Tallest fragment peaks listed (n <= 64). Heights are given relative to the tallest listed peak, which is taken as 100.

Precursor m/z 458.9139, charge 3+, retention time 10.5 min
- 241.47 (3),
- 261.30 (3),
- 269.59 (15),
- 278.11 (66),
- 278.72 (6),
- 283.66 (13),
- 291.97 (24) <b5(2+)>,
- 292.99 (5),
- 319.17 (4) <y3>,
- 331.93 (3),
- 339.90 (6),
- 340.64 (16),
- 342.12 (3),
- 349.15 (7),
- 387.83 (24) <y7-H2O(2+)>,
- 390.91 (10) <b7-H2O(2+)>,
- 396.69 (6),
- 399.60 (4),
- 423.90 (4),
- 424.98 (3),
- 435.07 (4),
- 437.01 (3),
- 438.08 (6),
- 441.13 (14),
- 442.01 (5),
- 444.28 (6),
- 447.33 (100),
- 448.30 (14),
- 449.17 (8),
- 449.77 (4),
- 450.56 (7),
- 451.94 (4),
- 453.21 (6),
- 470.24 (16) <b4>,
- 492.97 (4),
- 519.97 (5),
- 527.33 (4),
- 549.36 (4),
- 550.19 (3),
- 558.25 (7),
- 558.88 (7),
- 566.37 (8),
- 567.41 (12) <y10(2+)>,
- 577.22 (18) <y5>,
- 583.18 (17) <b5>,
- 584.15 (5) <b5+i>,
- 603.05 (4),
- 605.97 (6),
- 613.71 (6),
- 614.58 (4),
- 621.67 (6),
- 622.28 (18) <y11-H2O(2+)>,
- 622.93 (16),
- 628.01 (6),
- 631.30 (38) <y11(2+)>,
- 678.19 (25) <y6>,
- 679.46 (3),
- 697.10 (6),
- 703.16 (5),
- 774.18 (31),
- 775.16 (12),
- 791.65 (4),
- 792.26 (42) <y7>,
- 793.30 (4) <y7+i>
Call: IKNNINTEEATK
Probability: 99%
Mods: none
Theoretical neutral mass: 1373.7151 Da
Precursor error: +3.5 ppm
Matched intensity: 34%
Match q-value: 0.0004
Source protein: Restriction endonuclease type I HsdR N-terminal domain-containing protein (C8U37_10572, A0A2T5IMY4)
Position in protein: 20-31
Taxon: Trichococcus patagoniensis

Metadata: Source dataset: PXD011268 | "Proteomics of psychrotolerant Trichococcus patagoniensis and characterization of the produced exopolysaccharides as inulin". The sample material stems from Trichococcus patagoniensis. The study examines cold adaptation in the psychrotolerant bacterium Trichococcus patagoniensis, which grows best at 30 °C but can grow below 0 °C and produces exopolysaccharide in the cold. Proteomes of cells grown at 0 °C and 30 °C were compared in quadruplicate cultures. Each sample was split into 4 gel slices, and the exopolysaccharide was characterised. The sample: strain: DSM 18806T; material: cells; treatment: growth at 0 °C; extract: French press lysate, in-gel tryptic digest; fraction: gel slice b. The proteins had been digested by trypsin. Tandem mass spectra were obtained on LTQ Orbitrap by means of CID fragmentation. Fragment masses are of low resolution, good to about 0.5 m/z.